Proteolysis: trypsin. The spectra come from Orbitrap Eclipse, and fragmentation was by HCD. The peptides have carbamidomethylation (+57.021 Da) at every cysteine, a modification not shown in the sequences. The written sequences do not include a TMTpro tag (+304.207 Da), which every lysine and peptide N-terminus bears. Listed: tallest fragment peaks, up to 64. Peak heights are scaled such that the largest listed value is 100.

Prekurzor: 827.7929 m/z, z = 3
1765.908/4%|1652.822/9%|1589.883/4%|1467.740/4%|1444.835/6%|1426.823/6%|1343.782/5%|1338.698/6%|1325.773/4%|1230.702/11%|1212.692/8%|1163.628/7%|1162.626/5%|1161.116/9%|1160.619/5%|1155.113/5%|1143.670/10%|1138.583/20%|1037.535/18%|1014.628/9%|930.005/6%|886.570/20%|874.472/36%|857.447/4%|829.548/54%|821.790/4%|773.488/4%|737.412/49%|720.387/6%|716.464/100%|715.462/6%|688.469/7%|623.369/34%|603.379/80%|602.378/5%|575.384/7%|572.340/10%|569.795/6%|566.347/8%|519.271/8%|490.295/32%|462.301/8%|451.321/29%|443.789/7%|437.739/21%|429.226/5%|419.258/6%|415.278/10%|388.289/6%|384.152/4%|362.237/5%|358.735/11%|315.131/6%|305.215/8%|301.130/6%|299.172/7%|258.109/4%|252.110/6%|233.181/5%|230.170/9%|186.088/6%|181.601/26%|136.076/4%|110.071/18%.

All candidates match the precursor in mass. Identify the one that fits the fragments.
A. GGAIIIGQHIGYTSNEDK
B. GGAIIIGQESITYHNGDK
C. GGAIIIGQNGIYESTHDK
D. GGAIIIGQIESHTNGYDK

B, which is GGAIIIGQESITYHNGDK.

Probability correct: 99%
Annotation: 110.07 immonium H, 136.08 immonium Y, 186.09 int(GQ), 252.11 int(HN), 258.11 int(QE), 299.17 int(IGQ), 301.13 int(YH), 305.22 whole tag, 315.13 int(GQE), 362.24 b1, 419.26 b2, 429.23 y5-NH3^2, 437.74 y5^2, 451.32 y1, 462.30 a3, 490.30 b3, 519.27 y6^2, 566.35 y2, 569.80 y7^2, 575.38 a4, 603.38 b4, 623.37 y3, 688.47 a5, 716.46 b5, 720.39 y4-NH3, 737.41 y4, 821.79 precursor-H2O^3, 829.55 b6, 857.45 y5-NH3, 874.47 y5, 886.57 b7, 930.01 b15^2, 1014.63 b8, 1037.54 y6, 1138.58 y7, 1143.67 b9, 1212.69 b10-H2O, 1230.70 b10, 1325.77 b11-H2O, 1338.70 y9, 1343.78 b11, 1426.82 b12-H2O, 1444.84 b12, 1467.74 y10, 1589.88 b13-H2O, 1652.82 y12, 1765.91 y13